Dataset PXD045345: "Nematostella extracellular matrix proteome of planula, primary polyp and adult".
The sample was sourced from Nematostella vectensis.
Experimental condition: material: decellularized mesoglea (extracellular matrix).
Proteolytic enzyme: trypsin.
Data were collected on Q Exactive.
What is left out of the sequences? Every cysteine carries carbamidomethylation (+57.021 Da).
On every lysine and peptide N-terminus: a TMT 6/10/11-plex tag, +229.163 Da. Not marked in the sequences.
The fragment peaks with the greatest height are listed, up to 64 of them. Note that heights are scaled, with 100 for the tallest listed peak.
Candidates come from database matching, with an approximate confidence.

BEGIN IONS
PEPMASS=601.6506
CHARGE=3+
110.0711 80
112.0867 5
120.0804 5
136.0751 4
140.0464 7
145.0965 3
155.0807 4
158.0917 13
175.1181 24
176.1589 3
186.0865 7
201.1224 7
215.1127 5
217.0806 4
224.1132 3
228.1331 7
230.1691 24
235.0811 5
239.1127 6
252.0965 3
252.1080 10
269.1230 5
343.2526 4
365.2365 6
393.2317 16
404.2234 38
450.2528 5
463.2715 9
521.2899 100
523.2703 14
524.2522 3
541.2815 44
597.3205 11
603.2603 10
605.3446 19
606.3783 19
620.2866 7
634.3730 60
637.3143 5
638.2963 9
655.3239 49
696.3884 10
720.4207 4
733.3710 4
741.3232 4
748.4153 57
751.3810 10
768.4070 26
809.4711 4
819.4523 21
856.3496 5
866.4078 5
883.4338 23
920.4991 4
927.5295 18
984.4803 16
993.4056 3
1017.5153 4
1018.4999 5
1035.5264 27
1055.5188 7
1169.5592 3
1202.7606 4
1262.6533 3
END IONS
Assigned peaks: 175.1181 (y(1) +R), 404.2234 (y(4) +TAG), 541.2815 (y(5) +H), 655.3239 (y(6) +N), 768.4070 (y(7) +I), 883.4338 (y(8) +D), 984.4803 (y(9) +T), 1055.5188 (y(10) +A), 1169.5592 (y(11) +N), 393.2317 (b(1) +Y), 521.2899 (b(3) +AG), 634.3730 (b(4) +I), 748.4153 (b(5) +N), 819.4523 (b(6) +A), 920.4991 (b(7) +T), 1035.5264 (b(8) +D), 1262.6533 (b(10) +IN), 158.0917 (y(1)-NH3), 215.1127 (y(2)-NH3), 523.2703 (y(5)-H2O), 524.2522 (y(5)-NH3), 637.3143 (y(6)-H2O), 638.2963 (y(6)-NH3), 751.3810 (y(7)-NH3), 866.4078 (y(8)-NH3), 1017.5153 (b(8)-H2O), 1018.4999 (b(8)-NH3), 365.2365 (a(1)), 606.3783 (a(4)), 720.4207 (a(5)), 186.0865 (internal NA), 217.0806 (internal TD), 224.1132 (internal NH-CO), 228.1331 (internal IN), 239.1127 (internal HT), 252.1080 (internal NH), 110.0711 (Imm-H), 112.0867 (Imm-R-NH3), 136.0751 (Imm-Y), 230.1691 (whole tag)
Peptide call: YAGINATDINHTAGR - very high, 98%
Modified residues: only the fixed ones | Chemical formula: C74[13C]4H124N23[15N]O25 | Share of listed intensity explained: 83% | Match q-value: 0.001 | Protein match: 15-oxoprostaglandin 13-reductase (NEMVEDRAFT_v1g82630, A7RIK0) | Organism: Nematostella vectensis | Measured neutral mass: 1801.930 Da